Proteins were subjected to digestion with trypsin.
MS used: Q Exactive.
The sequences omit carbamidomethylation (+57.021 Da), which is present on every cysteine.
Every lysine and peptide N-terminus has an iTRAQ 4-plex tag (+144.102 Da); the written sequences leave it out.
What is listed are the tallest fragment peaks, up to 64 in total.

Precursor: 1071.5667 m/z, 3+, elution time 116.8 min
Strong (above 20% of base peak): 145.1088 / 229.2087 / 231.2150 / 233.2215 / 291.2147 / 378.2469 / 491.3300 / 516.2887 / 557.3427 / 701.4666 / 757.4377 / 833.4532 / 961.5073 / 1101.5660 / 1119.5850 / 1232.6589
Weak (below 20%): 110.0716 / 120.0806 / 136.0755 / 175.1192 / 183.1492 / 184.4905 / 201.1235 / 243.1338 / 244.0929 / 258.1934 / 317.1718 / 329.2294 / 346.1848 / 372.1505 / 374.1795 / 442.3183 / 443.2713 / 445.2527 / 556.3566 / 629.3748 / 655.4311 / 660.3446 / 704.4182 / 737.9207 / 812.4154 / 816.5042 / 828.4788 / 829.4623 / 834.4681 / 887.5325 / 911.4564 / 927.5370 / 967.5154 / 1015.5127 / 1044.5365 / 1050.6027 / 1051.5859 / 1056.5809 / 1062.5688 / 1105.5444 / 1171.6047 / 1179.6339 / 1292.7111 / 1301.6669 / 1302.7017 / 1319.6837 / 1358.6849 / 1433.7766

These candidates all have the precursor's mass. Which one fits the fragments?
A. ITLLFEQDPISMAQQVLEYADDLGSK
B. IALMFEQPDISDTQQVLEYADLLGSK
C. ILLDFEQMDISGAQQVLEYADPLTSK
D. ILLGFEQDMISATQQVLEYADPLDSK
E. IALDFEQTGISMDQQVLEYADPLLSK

Answer: E
Tally of matched b and y ions: 3 for A, 6 for B, 4 for C, 4 for D and 20 for E.

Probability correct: 90%
Identified fragments:
F immonium: 120.0806
Y immonium: 136.0755
intact tag: 145.1088
internal-IS: 201.1235
internal-LE: 243.1338
internal-DQ: 244.0929
b1: 258.1934
y1: 291.2147
b2: 329.2294
internal-DQQ: 372.1505
y2: 378.2469
b3: 442.3183
y3: 491.3300
b4: 557.3427
y5: 701.4666
b5: 704.4182
y6: 816.5042
b6: 833.4532
y7: 887.5325
b7: 961.5073
b8-H2O: 1044.5365
y8: 1050.6027
b8: 1062.5688
b9-H2O: 1101.5660
b9: 1119.5850
y9: 1179.6339
b10: 1232.6589
y10: 1292.7111
b11-H2O: 1301.6669
b11: 1319.6837